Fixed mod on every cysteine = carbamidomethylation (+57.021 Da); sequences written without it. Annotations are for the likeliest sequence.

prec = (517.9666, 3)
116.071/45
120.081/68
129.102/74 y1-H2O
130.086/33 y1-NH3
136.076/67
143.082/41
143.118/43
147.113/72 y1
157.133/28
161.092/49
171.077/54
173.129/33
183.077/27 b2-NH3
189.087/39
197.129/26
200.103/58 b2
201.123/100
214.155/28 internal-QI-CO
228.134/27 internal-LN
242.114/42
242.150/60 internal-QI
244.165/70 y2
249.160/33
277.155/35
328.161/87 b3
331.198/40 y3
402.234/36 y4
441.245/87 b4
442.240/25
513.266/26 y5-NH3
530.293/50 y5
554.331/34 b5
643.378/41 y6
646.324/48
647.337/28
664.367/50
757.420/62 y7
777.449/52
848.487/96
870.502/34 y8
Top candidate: AQQIIQLNIQASPK
Estimated confidence: confident, 99%
Intensity explained: 49%
Backbone bonds with an ion: 12 of 13
Protein match: Tapasin-related protein (TAPBPL, Q9BX59)
Location: 292-305
Measured neutral mass: 1550.878 Da
Order not shown by the fragments: A1-Q2

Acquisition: The sample was taken from Homo sapiens. Sample details: material: high-grade serous ovarian tumour tissue; clinical group: high-grade serous ovarian cancer. For digestion, trypsin was used. The spectra were recorded with HCD fragmentation.